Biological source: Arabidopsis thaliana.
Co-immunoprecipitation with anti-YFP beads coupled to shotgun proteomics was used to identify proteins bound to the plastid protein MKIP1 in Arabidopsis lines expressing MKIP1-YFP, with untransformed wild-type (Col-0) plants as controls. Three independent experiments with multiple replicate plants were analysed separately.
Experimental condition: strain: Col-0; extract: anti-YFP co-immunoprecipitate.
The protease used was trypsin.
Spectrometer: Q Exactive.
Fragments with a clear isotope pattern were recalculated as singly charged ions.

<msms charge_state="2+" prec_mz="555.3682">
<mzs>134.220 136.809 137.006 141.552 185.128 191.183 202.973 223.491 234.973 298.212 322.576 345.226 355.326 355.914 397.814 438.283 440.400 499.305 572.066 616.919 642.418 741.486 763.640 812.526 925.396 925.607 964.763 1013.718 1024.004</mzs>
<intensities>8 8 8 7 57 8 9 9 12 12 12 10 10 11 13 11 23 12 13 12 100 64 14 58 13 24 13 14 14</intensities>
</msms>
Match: IALAVPVLVSK
Chance of being right: 0.90
Calculated monoisotopic mass: 1108.7220 Da; Bond coverage: 4 of 10; Neutral mass: 1108.722 Da; Stretches of unproven order: I1-A2, P6-K11
Fragment ions:
  642.42 y6
  741.49 y7
  812.53 y8
  185.13 b2
  925.61 y9
  298.21 b3